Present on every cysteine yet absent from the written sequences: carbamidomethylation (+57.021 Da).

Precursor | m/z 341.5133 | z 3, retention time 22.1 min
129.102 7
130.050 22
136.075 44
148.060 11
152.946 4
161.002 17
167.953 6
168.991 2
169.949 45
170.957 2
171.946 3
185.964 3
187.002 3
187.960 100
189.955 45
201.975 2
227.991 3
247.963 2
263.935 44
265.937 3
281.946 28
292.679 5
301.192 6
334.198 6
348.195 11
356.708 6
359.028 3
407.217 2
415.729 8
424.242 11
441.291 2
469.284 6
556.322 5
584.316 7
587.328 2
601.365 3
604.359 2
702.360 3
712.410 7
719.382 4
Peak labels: 148.060 (y1 +E), 292.679 (b5++), 712.410 (b6 +Q), 356.708 (b6++), 130.050 (y1-H2O), 348.195 (b6-NH3++), 469.284 (IRAQ internal), 136.075 (imm(Y))
Proposed peptide: KDIRAQYE
Confidence: 0.90
Close rivals: n/a
Mods: none | Elemental formula: C44H71N13O15 | Monoisotopic mass: 1021.5193 Da | Precursor mass error: -1.2 ppm | Intensity explained: 22% | Bonds covered: 3 of 7 | Protein match: Neurofilament light polypeptide (NEFL, P07196) | Position in protein: 259-266 | Species: Homo sapiens | Measured neutral mass: 1021.518 Da | Order not shown by the fragments: K1-A5

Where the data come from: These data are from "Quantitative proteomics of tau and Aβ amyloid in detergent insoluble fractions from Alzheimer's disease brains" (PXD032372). The sample was obtained from Homo sapiens. Sample conditions: material: frontal cortex; clinical group: Alzheimer's disease. The peptides result from digestion with Lys-N. Instrument and fragmentation method: Orbitrap Eclipse, HCD.